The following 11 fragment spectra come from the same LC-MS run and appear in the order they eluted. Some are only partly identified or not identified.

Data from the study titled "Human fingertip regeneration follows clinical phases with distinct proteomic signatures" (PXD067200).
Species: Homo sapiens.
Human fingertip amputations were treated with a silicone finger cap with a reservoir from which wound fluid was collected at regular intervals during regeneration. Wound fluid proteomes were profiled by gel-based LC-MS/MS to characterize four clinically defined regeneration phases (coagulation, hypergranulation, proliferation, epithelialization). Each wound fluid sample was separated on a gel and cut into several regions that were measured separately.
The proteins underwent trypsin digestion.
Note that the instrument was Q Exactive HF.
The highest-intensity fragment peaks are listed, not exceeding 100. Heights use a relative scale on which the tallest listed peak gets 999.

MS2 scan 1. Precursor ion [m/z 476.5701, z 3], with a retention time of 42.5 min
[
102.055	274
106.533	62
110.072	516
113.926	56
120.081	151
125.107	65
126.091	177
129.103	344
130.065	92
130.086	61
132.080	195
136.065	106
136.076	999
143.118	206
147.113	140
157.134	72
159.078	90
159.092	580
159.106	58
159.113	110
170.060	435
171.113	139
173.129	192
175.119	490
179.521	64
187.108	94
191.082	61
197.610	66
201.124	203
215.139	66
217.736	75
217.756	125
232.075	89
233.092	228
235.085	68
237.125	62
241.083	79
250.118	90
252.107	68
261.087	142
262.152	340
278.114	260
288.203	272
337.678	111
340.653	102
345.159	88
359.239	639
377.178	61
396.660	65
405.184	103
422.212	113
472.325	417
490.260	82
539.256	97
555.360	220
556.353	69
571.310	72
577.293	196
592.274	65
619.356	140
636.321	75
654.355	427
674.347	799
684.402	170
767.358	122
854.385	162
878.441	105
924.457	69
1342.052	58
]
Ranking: {"[Acetyl]-KNHEEEM[Oxidation]LALR": "likely, 65%", "K[Acetyl]NHEEEM[Oxidation]LALR": "long shot, 20%"}
Too few site-determining ions to place the modification firmly.
From protein: Keratin, type I cytoskeletal 16 (KRT16, P08779); Neutral mass: 1426.688 Da
Assigned peaks for the leading candidate: 102.06 [imm E], 110.07 [imm H], 143.12 [a(1)], 171.11 [b(1)], 175.12 [y(1)], 288.20 [y(2)], 340.65 [b(5)(2+)], 359.24 [y(3)], 396.66 [b(6)-NH3(2+)], 405.18 [b(3)-NH3], 422.21 [b(3)], 472.33 [y(4)], 555.36 [y(5)-CH4SO], 619.36 [y(5)], 684.40 [y(6)-CH4SO]

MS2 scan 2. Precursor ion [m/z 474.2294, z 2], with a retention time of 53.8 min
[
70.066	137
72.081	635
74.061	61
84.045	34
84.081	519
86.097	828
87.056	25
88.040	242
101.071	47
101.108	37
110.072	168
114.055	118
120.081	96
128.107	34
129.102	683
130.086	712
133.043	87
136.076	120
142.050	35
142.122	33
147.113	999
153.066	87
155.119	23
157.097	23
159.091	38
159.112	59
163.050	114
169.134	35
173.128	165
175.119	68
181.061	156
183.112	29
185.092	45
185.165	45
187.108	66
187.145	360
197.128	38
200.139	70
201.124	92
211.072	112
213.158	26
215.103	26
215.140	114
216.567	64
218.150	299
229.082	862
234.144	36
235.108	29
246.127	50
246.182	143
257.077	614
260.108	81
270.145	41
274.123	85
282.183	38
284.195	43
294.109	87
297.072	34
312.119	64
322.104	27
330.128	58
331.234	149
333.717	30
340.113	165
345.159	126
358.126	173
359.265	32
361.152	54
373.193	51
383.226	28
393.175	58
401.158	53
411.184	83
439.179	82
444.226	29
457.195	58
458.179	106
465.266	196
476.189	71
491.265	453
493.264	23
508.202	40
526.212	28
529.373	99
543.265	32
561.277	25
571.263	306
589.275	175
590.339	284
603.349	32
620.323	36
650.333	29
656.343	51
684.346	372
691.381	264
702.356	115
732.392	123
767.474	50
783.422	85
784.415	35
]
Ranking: {"[Delta:H(2)C(2)]-DDTVC[Carbamidomethyl]LAK": "very likely, 85%"}
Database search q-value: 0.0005; From protein: Serotransferrin (TF, P02787); Neutral mass: 946.444 Da
Assigned peaks: 72.08 [imm V], 74.06 [imm T], 84.08 [imm K-NH3], 86.10 [imm L/I], 88.04 [imm D], 101.11 [imm K], 114.06 [a(1)], 129.10 [y(1)-H2O], 130.09 [y(1)-NH3], 133.04 [imm C(cam)], 142.05 [b(1)], 147.11 [y(1)], 200.14 [y(2)-H2O], 201.12 [y(2)-NH3], 218.15 [y(2)], 229.08 [a(2)], 246.13 [int. C[Carbamidomethyl]L-CO], 257.08 [b(2)], 260.11 [int. VC[Carbamidomethyl]], 274.12 [int. C[Carbamidomethyl]L], 330.13 [a(3)], 331.23 [y(3)], 340.11 [b(3)-H2O], 345.16 [int. C[Carbamidomethyl]LA], 358.13 [b(3)], 361.15 [int. TVC[Carbamidomethyl]], 373.19 [int. VC[Carbamidomethyl]L], 439.18 [b(4)-H2O], 444.23 [int. VC[Carbamidomethyl]LA], 457.20 [b(4)], 491.27 [y(4)], 590.34 [y(5)], 691.38 [y(6)]

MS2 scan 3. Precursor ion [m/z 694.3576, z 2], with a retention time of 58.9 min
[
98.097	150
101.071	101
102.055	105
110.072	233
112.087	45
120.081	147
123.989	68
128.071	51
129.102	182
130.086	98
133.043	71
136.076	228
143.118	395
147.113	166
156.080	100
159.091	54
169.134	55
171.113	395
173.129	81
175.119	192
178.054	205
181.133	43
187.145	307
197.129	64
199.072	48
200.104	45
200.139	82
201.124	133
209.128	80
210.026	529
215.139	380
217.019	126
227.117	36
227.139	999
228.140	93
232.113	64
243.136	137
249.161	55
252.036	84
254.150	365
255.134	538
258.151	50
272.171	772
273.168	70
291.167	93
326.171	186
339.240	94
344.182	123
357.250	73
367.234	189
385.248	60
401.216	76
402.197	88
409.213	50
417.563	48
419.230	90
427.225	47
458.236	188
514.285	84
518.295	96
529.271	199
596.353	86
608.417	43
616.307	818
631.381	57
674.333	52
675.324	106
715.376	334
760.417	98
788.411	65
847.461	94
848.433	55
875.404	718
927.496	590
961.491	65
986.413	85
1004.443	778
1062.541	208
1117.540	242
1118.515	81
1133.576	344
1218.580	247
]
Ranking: {"[Delta:H(2)C(2)]-EVATNSELVQSGK": "very likely, 85%"}
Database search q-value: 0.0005; Neutral mass: 1386.701 Da
Assigned peaks: 101.07 [imm Q], 102.06 [imm E], 128.07 [a(1)], 129.10 [y(1)-H2O], 130.09 [y(1)-NH3], 147.11 [y(1)], 227.14 [a(2)], 255.13 [b(2)], 291.17 [y(3)], 326.17 [b(3)], 401.22 [y(4)-H2O], 402.20 [y(4)-NH3], 409.21 [b(4)-H2O], 419.23 [y(4)], 427.23 [b(4)], 518.30 [y(5)], 631.38 [y(6)], 760.42 [y(7)], 847.46 [y(8)], 961.49 [y(9)], 1062.54 [y(10)], 1133.58 [y(11)]

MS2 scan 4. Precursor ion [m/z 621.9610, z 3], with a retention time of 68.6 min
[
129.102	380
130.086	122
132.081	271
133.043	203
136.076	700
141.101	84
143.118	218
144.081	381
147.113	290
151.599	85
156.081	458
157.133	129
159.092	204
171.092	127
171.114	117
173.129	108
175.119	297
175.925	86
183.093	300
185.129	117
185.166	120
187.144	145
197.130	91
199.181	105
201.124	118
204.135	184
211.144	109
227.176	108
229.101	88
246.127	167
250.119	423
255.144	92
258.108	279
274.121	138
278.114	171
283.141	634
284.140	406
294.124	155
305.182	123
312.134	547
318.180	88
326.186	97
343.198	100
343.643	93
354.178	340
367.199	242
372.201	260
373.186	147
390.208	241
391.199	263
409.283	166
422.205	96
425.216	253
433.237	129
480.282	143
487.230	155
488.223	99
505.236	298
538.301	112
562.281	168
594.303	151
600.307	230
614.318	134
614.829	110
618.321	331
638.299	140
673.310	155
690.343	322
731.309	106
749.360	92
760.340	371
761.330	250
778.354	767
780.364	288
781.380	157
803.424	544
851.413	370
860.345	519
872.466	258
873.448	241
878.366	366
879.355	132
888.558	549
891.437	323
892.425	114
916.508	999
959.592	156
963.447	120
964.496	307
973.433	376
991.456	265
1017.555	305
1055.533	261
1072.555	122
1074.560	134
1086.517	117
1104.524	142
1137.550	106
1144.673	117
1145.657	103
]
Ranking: {"AD[Dehydrated]RDQYELLC[Carbamidomethyl]LDNTR": "toss-up, 40%", "ADRD[Dehydrated]QYELLC[Carbamidomethyl]LDNTR": "toss-up, 40%"}
Too few site-determining ions to place the modification firmly.
From protein: Serotransferrin (TF, P02787); Neutral mass: 1862.861 Da
Assigned peaks for the leading candidate: 133.04 [imm C(cam)], 136.08 [imm Y], 175.12 [y(1)], 372.20 [y(3)-H2O], 373.19 [y(3)-NH3], 390.21 [y(3)], 487.23 [b(8)(2+)], 505.24 [y(4)], 600.31 [y(5)-H2O], 618.32 [y(5)], 731.31 [b(6)], 760.34 [y(6)-H2O], 761.33 [y(6)-NH3], 778.35 [y(6)], 860.35 [b(7)], 891.44 [y(7)], 973.43 [b(8)], 1086.52 [b(9)]

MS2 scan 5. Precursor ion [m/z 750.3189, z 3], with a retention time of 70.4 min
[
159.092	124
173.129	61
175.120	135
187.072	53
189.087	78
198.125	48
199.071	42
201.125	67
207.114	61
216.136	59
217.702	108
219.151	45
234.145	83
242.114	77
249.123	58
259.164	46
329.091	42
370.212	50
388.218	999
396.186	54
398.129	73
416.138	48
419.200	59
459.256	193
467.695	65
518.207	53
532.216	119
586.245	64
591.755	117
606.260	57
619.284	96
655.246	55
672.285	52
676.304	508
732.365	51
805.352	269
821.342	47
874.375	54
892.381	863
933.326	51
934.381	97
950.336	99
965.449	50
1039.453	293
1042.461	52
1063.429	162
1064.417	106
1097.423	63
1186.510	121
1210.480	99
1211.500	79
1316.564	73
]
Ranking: {"INHC[Trioxidation]RFDEFFSEGC[Carbamidomethyl]APGSK": "likely, 80%"}
Neutral mass: 2247.935 Da
Assigned peaks: 187.07 [int. EG], 216.14 [y(2)-H2O], 234.15 [y(2)], 242.11 [int. PGS], 370.21 [y(4)-H2O], 388.22 [y(4)], 419.20 [int. RFD], 459.26 [y(5)], 467.70 [b(7)(2+)], 532.22 [b(8)(2+)], 619.28 [y(6)], 672.29 [b(5)], 676.30 [y(7)], 805.35 [y(8)], 874.38 [y(9)-H2O], 892.38 [y(9)], 934.38 [b(7)], 1039.45 [y(10)], 1063.43 [b(8)], 1186.51 [y(11)], 1210.48 [b(9)]

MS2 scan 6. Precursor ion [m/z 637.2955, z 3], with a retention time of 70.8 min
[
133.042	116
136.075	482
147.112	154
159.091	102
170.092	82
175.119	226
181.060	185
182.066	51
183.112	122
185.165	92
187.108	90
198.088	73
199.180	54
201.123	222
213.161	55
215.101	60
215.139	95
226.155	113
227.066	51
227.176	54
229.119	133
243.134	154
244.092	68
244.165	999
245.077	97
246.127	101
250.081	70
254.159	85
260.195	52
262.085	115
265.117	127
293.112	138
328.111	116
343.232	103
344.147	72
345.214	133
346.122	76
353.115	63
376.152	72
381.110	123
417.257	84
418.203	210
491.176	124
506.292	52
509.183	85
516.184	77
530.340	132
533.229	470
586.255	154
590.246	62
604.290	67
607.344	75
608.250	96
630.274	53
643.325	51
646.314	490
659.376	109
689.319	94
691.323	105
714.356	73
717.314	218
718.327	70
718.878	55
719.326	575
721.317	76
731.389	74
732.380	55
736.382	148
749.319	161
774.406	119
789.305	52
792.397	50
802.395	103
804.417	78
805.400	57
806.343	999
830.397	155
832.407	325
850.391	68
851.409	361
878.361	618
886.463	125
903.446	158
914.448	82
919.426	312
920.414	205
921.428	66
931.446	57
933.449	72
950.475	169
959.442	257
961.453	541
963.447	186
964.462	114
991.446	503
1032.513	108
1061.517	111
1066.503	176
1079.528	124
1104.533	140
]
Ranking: {"ADRDQYELLC[Carbamidomethyl]LDNT[Formyl]R": "very likely, 90%"}
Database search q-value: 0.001; From protein: Serotransferrin (TF, P02787); Neutral mass: 1908.865 Da
Assigned peaks: 133.04 [imm C(cam)], 136.08 [imm Y], 175.12 [y(1)], 418.20 [y(3)], 533.23 [y(4)], 586.26 [b(5)], 646.31 [y(5)], 689.32 [b(11)(2+)], 718.33 [y(11)-NH3(2+)], 749.32 [b(6)], 806.34 [y(6)], 878.36 [b(7)], 919.43 [y(7)], 963.45 [a(8)], 991.45 [b(8)], 1032.51 [y(8)], 1104.53 [b(9)]

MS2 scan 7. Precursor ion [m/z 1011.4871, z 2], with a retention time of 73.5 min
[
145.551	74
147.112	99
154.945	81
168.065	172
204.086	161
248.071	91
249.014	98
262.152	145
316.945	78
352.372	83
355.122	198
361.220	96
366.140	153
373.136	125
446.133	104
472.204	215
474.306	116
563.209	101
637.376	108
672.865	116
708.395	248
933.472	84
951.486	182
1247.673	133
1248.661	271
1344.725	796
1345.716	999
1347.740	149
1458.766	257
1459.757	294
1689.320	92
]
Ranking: {"DTSC[Carbamidomethyl]VNPPTVQN[Deamidated]AYIVSR": "likely, 75%", "DTSC[Carbamidomethyl]VN[Deamidated]PPTVQNAYIVSR": "long shot, 15%", "DTSC[Carbamidomethyl]VNPPTVQ[Deamidated]NAYIVSR": "long shot, 5%"}
Too few site-determining ions to place the modification firmly.
From protein: Complement factor H (CFH, P08603); Neutral mass: 2020.960 Da
Assigned peaks for the leading candidate: 248.07 [int. SC[Carbamidomethyl]], 262.15 [y(2)], 361.22 [y(3)], 446.13 [b(4)-H2O], 474.31 [y(4)], 563.21 [b(5)], 637.38 [y(5)], 708.40 [y(6)], 933.47 [y(8)-H2O], 951.49 [y(8)], 1248.66 [y(11)], 1345.72 [y(12)], 1459.76 [y(13)]

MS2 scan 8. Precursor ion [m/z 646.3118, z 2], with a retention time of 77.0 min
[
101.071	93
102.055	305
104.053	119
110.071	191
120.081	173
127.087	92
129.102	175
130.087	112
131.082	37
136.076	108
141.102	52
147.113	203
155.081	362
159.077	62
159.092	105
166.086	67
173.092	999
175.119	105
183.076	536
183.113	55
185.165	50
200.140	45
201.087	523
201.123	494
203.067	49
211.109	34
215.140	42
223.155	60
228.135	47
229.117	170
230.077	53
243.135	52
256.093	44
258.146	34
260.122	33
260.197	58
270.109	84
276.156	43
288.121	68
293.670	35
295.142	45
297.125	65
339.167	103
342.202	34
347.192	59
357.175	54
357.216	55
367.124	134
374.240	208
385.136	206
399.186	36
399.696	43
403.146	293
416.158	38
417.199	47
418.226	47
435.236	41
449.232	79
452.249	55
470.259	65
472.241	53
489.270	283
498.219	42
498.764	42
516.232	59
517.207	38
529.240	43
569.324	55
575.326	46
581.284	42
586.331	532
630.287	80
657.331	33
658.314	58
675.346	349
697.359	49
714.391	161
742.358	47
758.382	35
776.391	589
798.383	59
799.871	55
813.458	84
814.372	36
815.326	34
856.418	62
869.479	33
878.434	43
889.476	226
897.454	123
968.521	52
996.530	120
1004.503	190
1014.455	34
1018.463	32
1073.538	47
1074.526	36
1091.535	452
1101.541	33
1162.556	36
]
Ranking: {"[Acetyl]-SASDLTWDNLK": "likely, 80%"}
Neutral mass: 1290.609 Da
Assigned peaks: 102.06 [a(1)], 129.10 [y(1)-H2O], 130.09 [y(1)-NH3], 131.08 [int. AS-CO], 147.11 [y(1)], 159.08 [int. AS], 159.09 [imm W], 173.09 [a(2)], 183.08 [b(2)-H2O], 200.14 [int. NL-CO], 201.09 [b(2)], 201.12 [int. DL-CO], 203.07 [int. SD], 215.14 [int. LT], 228.14 [int. NL], 229.12 [int. DL], 230.08 [int. DN], 260.12 [a(3)], 260.20 [y(2)], 270.11 [b(3)-H2O], 288.12 [b(3)], 357.22 [y(3)-NH3], 374.24 [y(3)], 385.14 [b(4)-H2O], 403.15 [b(4)], 416.16 [int. WDN], 417.20 [int. SDLT], 472.24 [y(4)-NH3], 489.27 [y(4)], 498.22 [b(5)-H2O], 516.23 [b(5)], 517.21 [int. TWDN], 529.24 [int. WDNL], 657.33 [y(5)-H2O], 658.31 [y(5)-NH3], 675.35 [y(5)], 758.38 [y(6)-H2O], 776.39 [y(6)], 889.48 [y(7)], 1004.50 [y(8)], 1091.54 [y(9)]

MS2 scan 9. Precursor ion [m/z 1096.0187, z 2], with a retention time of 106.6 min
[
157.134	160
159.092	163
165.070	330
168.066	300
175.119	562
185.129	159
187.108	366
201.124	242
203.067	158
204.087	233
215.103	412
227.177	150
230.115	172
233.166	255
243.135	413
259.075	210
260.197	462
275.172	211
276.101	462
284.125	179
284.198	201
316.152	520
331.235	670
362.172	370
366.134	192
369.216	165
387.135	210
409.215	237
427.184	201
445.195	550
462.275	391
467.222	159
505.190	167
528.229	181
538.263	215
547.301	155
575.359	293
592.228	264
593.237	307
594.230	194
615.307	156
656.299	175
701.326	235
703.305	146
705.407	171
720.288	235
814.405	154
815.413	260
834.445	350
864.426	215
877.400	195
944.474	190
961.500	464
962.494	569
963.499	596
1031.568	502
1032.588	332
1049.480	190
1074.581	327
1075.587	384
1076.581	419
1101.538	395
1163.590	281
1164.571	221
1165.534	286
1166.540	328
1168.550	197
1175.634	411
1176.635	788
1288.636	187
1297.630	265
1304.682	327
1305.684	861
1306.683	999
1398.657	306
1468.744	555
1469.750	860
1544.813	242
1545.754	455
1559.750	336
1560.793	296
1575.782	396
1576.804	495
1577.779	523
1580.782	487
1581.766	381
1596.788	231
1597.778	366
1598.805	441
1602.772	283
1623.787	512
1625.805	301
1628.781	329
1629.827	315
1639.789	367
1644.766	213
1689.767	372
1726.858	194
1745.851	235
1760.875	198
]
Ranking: {"SDLEM[Oxidation]QIESFTEELAYLR via the M+1 peak": "toss-up, 50%"}
Neutral mass: 2190.023 Da (M+1 peak)
Assigned peaks: 175.12 [y(1)], 203.07 [b(2)], 316.15 [b(3)], 427.18 [b(4)-H2O], 445.20 [b(4)], 528.23 [b(5)-CH4SO], 592.23 [b(5)], 593.24 [b(5) isotope], 720.29 [b(6)], 864.43 [y(14)-H2O(2+)], 1580.78 [y(13)-H2O], 1581.77 [y(13)-NH3], 1598.81 [y(13)], 1745.85 [y(14)]

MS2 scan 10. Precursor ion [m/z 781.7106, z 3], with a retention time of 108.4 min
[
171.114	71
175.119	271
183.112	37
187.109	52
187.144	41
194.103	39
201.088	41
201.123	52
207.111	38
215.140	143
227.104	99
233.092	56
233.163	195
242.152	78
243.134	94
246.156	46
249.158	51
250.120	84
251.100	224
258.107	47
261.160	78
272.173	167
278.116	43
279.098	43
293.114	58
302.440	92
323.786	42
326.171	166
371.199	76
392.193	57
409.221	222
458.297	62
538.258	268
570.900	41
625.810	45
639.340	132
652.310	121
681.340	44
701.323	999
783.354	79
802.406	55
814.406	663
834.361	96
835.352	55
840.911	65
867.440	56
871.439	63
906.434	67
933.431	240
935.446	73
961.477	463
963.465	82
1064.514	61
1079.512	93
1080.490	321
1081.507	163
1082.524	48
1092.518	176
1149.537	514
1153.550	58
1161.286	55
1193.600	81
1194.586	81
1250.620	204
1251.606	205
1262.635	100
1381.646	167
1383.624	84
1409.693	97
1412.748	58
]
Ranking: {"NYAEAK[Carbamyl]DVFLGMFLYEYAR": "likely, 80%", "[Carbamyl]-NYAEAKDVFLGMFLYEYAR": "long shot, 5%"}
Too few site-determining ions to place the modification firmly.
From protein: Albumin (ALB, P02768); Neutral mass: 2342.110 Da
Assigned peaks for the leading candidate: 171.11 [int. LG], 175.12 [y(1)], 201.09 [int. AE], 233.16 [int. FL-CO], 246.16 [y(2)], 250.12 [a(2)], 261.16 [int. FL], 278.12 [b(2)], 293.11 [int. YE], 392.19 [y(3)-NH3], 409.22 [y(3)], 538.26 [y(4)], 701.32 [y(5)], 814.41 [y(6)], 835.35 [b(7)], 961.48 [y(7)], 1081.51 [b(9)], 1092.52 [y(8)], 1149.54 [y(9)], 1194.59 [b(10)], 1251.61 [b(11)], 1262.64 [y(10)], 1409.69 [y(11)]

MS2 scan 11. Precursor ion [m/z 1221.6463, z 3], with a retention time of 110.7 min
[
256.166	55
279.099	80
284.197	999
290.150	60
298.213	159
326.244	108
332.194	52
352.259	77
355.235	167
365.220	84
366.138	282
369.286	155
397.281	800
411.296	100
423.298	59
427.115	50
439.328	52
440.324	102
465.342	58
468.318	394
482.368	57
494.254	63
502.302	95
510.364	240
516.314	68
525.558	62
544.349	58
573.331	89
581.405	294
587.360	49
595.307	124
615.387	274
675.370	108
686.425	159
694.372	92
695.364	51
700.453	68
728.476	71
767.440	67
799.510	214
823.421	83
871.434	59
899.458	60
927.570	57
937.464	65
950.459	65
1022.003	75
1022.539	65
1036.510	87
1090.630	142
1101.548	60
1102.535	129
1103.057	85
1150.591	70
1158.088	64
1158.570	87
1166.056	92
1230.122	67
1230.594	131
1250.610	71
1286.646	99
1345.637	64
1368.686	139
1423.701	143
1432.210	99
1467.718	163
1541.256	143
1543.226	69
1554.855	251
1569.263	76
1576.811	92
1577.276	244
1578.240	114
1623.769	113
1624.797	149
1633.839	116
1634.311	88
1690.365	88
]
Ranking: {"ALVLIAFAQYLQQC[Carbamidomethyl]PFEDHVK[Trimethyl]LVNEVTEFAK": "likely, 75%"}
Neutral mass: 3661.917 Da
Assigned peaks: 284.20 [b(3)], 290.15 [int. AFA], 298.21 [int. LIA], 326.24 [int. LVL], 332.19 [int. IAF], 365.22 [y(3)], 369.29 [a(4)], 397.28 [b(4)], 439.33 [int. LVLI], 482.37 [a(5)], 494.25 [y(4)], 510.36 [b(5)], 581.41 [b(6)], 595.31 [y(5)], 694.37 [y(6)], 728.48 [b(7)], 799.51 [b(8)], 823.42 [y(7)], 927.57 [b(9)], 937.46 [y(8)], 1022.54 [y(17)(2+)], 1090.63 [b(10)], 1102.54 [y(18)(2+)], 1158.09 [y(19)-NH3(2+)], 1230.59 [y(20)(2+)], 1368.69 [y(22)(2+)], 1423.70 [y(23)-H2O(2+)], 1576.81 [b(27)-NH3(2+)], 1577.28 [y(26)(2+)], 1624.80 [y(27)-H2O(2+)], 1633.84 [y(27)(2+)], 1690.37 [y(28)(2+)]